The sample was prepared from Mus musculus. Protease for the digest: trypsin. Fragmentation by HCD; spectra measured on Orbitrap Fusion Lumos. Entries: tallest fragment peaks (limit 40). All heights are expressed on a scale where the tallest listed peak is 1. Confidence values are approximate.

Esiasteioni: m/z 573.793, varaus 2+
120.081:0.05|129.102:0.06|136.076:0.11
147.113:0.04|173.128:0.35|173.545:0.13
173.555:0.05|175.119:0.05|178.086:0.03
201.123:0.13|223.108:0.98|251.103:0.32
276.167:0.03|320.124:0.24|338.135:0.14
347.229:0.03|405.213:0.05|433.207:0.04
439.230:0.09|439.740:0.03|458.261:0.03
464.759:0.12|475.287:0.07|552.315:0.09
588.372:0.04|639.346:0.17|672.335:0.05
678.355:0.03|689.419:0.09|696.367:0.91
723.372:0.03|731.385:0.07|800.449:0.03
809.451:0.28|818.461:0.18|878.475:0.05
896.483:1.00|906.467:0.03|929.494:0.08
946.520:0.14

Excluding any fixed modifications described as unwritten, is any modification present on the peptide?
Nope.

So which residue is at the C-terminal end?
R, that is, arginine.

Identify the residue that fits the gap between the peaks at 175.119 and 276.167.
Between the peaks lies a gap of 101.048, matching threonine (T), for which the residue mass is 101.048.

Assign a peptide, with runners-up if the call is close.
{"SYSLGSIYTR": "99%"}

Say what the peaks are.
| m/z | ion |
|---|---|
| 175.12 | y1 |
| 276.17 | y2 |
| 439.23 | y3 |
| 552.32 | y4 |
| 639.35 | y5 |
| 696.37 | y6 |
| 809.45 | y7 |
| 896.48 | y8 |
| 251.10 | b2 |
| 338.14 | b3 |
| 678.36 | y6-18 |
| 878.48 | y8-18 |
| 439.74 | y8-18(2+) |
| 320.12 | b3-18 |
| 433.21 | b4-18 |
| 223.11 | a2 |
| 136.08 | immonium Y |
Likely co-fragmented peptide: SLQETIQSLK (2+, m/z 573.82): y1 147.11, b2 201.12, y3 347.23, y4 475.29, y5 588.37, y6 689.42, y7 818.46, y8 946.52